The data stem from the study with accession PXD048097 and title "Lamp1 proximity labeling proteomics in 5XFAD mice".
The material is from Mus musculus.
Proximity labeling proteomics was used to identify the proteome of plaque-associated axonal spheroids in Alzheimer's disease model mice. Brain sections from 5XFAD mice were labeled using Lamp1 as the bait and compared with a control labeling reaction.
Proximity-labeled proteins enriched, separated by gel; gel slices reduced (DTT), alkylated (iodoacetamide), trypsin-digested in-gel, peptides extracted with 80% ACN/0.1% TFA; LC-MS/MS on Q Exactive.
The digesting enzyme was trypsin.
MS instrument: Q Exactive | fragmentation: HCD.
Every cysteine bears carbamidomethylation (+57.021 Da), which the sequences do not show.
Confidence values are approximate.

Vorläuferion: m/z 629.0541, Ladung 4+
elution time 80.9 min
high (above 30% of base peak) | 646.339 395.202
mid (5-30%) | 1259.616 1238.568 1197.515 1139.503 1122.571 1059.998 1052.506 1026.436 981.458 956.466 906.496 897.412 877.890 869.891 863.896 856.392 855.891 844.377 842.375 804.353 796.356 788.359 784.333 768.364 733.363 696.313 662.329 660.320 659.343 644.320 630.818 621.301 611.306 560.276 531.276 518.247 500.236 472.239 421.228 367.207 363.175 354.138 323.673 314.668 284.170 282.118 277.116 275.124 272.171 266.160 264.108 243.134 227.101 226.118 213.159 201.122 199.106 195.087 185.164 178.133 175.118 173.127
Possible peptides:
* LSGHPEFEAGNVH[+15.9949]TDFIPQHHK: 0.70
Neutral mass: 2512.187 Da
Annotated peaks:
m/z 284.170: y2
m/z 421.228: y3
m/z 646.339: y5
m/z 323.673: y5++
m/z 906.496: y7
m/z 1122.571: y9
m/z 1059.998: y18++
m/z 201.122: b2
m/z 395.202: b4
m/z 621.301: b6
m/z 768.364: b7
m/z 897.412: b8
m/z 1139.503: b11
m/z 1238.568: b12
m/z 696.313: b13++
m/z 804.353: b15++
m/z 877.890: b16++
m/z 266.160: y2-H2O
m/z 531.276: y4-H2O
m/z 173.127: a2
m/z 367.207: a4
m/z 195.087: int GH
m/z 199.106: int PE-CO
m/z 226.118: int PQ
m/z 227.101: int PE
m/z 264.108: int SGH-H2O
m/z 275.124: int HH
m/z 277.116: int EF
m/z 282.118: int SGH
m/z 363.175: int PQH
m/z 500.236: int PQHH